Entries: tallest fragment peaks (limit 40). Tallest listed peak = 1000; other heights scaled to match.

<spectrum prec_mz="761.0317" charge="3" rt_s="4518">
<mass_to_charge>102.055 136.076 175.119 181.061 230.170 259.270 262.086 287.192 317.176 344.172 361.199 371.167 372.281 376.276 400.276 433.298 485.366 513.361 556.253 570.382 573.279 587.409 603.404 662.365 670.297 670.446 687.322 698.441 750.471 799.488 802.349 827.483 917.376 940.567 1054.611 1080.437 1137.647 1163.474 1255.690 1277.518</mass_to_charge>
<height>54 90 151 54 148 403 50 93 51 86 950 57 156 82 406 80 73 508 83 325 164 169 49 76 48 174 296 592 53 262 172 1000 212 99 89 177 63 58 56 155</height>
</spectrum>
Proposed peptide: [TMT6plex]-GIIGQEINM[Oxidation]YDDNPDWR (0.99)
Formula: C96[13C]4H150N25[15N]O33S; Theoretical neutral mass: 2280.0684 Da; Mass error: +2.1 ppm; Bonds covered: 15 of 16; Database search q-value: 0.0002; From protein: Uncharacterized zinc protease YmfH (ymfH, O31766); Protein positions: 138-154; Observed mass: 2280.073 Da; Order not fixed by the main ion series: P14-D15
Fragment assignments: Imm-E = 102.055 | Imm-Y = 136.076 | y1 = 175.119 | tag ion = 230.170 | NM[Oxidation] internal = 262.086 | b1 = 287.192 | y2-NH3 = 344.172 | y2 = 361.199 | a2 = 372.281 | b2 = 400.276 | a3 = 485.366 | b3 = 513.361 | y4-NH3 = 556.253 | b4 = 570.382 | y4 = 573.279 | y5-NH3 = 670.297 | a5 = 670.446 | y5 = 687.322 | b5 = 698.441 | a6 = 799.488 | y6 = 802.349 | b6 = 827.483 | y7 = 917.376 | b7 = 940.567 | b8 = 1054.611 | y8 = 1080.437 | b9-CH4SO = 1137.647 | y9-CH4SO = 1163.474 | y10-CH4SO = 1277.518

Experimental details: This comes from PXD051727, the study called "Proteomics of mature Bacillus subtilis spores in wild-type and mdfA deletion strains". The material is from Bacillus subtilis PY79. Sample details: strain: PY79; material: mature spores; extract: high pH reversed-phase peptide fraction; fraction: 2. Cleavage enzyme: trypsin. Measured on Orbitrap Fusion.